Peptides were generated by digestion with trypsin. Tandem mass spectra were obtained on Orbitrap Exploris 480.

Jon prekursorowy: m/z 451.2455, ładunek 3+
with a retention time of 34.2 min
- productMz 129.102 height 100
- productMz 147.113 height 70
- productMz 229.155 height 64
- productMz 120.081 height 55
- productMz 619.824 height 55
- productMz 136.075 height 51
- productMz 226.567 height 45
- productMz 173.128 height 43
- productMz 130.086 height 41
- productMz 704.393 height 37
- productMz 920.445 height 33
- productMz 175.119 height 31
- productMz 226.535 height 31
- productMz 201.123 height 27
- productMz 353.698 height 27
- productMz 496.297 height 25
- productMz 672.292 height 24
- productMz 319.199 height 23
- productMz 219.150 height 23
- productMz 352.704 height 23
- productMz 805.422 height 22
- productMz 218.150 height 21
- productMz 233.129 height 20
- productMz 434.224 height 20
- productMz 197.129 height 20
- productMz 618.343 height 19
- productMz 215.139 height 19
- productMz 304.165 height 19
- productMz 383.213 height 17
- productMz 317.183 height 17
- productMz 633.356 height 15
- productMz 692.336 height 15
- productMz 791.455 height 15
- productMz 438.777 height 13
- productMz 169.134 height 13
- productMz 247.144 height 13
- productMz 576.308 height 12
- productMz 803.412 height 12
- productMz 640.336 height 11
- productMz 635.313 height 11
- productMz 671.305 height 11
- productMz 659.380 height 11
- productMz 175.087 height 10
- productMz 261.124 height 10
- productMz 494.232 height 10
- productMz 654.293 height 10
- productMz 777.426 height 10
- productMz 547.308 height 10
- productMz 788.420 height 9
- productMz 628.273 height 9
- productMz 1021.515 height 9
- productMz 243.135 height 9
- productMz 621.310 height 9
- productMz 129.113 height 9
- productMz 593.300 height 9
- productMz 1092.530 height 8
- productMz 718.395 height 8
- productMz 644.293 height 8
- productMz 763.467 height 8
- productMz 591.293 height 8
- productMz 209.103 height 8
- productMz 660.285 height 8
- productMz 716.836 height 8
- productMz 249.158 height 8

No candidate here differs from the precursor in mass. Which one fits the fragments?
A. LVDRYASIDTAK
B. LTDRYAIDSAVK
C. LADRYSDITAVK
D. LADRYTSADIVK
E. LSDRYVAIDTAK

E, peptide LSDRYVAIDTAK.

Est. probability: 99%
Fragment ions: [(129.102, "y1-H2O"), (129.113, "imm(R)"), (130.086, "y1-NH3"), (136.075, "imm(Y)"), (147.113, "y1"), (173.128, "a2"), (201.123, "b2"), (209.103, "y4-NH3 2+"), (218.150, "y2"), (319.199, "y3"), (434.224, "y4"), (547.308, "y5"), (576.308, "y10 2+"), (618.343, "y6"), (619.824, "y11 2+"), (635.313, "b5"), (777.426, "a7"), (805.422, "b7")]